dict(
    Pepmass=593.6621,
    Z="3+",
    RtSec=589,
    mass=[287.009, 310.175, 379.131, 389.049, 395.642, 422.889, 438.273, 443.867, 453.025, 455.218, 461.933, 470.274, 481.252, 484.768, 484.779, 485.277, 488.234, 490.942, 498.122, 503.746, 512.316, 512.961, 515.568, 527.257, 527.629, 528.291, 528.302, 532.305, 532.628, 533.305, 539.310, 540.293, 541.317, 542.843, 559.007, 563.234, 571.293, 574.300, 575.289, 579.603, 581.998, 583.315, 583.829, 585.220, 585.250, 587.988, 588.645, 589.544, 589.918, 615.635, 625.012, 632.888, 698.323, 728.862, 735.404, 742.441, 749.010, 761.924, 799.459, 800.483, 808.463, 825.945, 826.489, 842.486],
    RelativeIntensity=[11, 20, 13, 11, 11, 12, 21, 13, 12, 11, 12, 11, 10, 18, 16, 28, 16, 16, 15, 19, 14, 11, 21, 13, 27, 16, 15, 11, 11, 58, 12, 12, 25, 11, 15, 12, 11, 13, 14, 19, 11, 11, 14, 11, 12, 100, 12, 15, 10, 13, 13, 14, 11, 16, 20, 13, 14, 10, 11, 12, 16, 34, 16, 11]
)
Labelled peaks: y2 = 310.175; y3 = 438.273; y7++ = 470.274; y13++ = 825.945; b8++ = 484.779; b9++ = 541.317; b12++ = 735.404; b13++ = 799.459; b9-H2O++ = 532.305; precursor-NH3+++ = 587.988; internal-EEPV = 455.218
Leading candidate: KEEEPVKKIMEKKY
Assignment confidence: high
Calculated mass: 1777.9648 Da; Precursor mass error: -0.2 ppm; Bond coverage: 7 of 13; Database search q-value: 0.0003; From protein: Heterogeneous nuclear ribonucleoprotein D0 (Hnrnpd, Q60668); Observed mass: 1777.964 Da; Residues the ladder does not order: E2-K7, M10-E11

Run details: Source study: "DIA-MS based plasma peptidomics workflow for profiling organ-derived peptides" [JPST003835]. Species: Mus musculus. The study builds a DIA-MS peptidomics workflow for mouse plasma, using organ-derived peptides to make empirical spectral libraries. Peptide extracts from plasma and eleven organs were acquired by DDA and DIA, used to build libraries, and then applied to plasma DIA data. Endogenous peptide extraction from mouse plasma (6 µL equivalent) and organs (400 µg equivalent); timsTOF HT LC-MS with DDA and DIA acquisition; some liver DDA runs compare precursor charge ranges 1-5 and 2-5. Sample details: material: muscle; extract: endogenous peptide extract. Enzyme: none (no digestion step). The instrument used was timsTOF HT.